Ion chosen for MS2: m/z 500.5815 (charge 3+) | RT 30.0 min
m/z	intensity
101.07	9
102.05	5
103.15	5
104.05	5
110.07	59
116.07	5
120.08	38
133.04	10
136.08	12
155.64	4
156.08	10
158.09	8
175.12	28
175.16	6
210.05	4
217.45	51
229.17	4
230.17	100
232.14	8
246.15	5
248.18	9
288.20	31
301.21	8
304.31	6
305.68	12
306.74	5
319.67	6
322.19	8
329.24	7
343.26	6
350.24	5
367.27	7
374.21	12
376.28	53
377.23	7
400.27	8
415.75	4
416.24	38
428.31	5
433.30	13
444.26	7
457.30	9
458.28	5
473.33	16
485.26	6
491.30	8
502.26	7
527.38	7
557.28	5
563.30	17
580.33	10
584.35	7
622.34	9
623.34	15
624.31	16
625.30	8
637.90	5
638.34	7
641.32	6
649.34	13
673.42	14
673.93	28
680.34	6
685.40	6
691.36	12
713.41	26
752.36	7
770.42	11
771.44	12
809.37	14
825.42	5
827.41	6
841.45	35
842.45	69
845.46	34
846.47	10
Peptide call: [TMT6plex]-ADFQC[Carbamidomethyl]FQQAR (0.99)
Formula: C62[13C]4H99N18[15N]O19S
Precursor neutral mass: 1498.723 Da
Order not fixed by the main ion series: none
Identified fragments: y1 at 175.12, y2 at 246.15, y3 at 374.21, y4 at 502.26, y5 at 649.34, y6 at 809.37, b1 at 301.21, b2 at 416.24, b3 at 563.30, b4 at 691.36, y1-NH3 at 158.09, y4-NH3 at 485.26, Imm-Q at 101.07, Imm-F at 120.08, Imm-C(cam) at 133.04, intact tag at 230.17

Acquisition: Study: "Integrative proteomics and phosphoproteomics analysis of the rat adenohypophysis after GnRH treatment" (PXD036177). organism=Rattus norvegicus. Experimental condition: material: adenohypophysis; multiplexed conditions: negative control and GnRH (gonadorelin) treated. Proteins were subjected to digestion with trypsin. MS2 spectra: HCD, acquired on Q Exactive HF.